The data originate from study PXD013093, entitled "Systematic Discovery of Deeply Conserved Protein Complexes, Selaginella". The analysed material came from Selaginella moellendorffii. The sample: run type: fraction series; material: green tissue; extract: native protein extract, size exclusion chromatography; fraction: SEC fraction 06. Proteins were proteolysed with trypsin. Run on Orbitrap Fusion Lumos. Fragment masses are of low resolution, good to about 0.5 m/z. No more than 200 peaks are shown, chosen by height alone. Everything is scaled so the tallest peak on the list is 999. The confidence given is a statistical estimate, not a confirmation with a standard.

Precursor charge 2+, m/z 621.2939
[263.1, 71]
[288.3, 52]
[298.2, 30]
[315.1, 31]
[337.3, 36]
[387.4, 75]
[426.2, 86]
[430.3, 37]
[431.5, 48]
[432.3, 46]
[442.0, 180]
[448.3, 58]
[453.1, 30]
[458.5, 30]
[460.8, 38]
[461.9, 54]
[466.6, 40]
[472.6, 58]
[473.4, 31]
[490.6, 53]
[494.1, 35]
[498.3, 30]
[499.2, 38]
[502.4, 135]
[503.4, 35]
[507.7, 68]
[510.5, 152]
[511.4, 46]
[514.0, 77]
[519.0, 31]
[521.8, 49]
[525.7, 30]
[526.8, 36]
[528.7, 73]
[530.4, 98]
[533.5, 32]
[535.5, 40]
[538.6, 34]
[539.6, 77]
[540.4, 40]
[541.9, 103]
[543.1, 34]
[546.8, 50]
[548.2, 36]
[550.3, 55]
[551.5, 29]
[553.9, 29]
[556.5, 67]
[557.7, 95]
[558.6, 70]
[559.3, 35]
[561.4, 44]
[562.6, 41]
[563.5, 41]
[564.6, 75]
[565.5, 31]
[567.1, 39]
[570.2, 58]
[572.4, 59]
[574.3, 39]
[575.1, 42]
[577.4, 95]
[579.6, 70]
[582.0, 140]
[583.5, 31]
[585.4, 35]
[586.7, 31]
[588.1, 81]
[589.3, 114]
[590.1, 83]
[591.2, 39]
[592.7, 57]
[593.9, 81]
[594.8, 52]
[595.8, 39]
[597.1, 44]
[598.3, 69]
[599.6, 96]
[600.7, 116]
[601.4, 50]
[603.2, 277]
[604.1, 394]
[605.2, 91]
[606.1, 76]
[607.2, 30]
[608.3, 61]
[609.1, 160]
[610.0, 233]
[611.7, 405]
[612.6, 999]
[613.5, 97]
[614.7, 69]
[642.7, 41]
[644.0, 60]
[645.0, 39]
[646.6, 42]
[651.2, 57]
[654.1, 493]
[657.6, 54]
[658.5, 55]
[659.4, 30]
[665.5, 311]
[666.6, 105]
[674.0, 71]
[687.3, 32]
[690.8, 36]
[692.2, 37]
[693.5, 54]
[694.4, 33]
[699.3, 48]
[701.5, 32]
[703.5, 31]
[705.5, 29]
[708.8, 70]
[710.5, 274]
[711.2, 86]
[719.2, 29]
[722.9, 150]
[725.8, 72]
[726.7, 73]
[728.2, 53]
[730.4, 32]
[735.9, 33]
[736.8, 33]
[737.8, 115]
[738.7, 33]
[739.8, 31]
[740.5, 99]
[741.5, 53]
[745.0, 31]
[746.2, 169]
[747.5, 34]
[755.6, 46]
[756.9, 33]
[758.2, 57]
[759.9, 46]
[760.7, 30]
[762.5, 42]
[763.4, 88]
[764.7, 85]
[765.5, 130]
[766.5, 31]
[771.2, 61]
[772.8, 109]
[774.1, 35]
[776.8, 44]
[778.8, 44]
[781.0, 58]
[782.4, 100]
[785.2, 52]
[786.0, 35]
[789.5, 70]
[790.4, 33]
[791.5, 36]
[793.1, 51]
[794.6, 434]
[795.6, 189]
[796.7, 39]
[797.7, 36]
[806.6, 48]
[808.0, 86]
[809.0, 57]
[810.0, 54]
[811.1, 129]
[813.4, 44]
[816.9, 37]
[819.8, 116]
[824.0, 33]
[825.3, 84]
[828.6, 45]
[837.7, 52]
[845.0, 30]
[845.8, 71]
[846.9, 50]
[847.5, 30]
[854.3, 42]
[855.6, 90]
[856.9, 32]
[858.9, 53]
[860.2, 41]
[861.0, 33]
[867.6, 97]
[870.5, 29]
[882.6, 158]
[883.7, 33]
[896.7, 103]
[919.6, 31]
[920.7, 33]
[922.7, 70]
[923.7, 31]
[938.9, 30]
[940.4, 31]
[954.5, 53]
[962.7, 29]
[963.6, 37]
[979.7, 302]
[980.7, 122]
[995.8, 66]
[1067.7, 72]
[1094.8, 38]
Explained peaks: 288.3 is y2 | 387.4 is y3 | 430.3 is b4-H2O | 448.3 is b4 | 502.4 is y4 | 503.4 is y4 M+1 | 577.4 is b5 | 612.6 is parent-H2O²⁺ | 665.5 is y5 | 666.6 is y5 M+1 | 740.5 is b6 | 741.5 is b6 M+1 | 794.6 is y6 | 795.6 is y6 M+1 | 954.5 is b8 | 979.7 is y8 | 980.7 is y8 M+1
Peptide candidates:
1) FDGQEYDVIR - near certain
Modifications: none
Calculated monoisotopic mass: 1240.5724 Da
Precursor error: +0.7 ppm
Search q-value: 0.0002
Observed mass: 1240.573 Da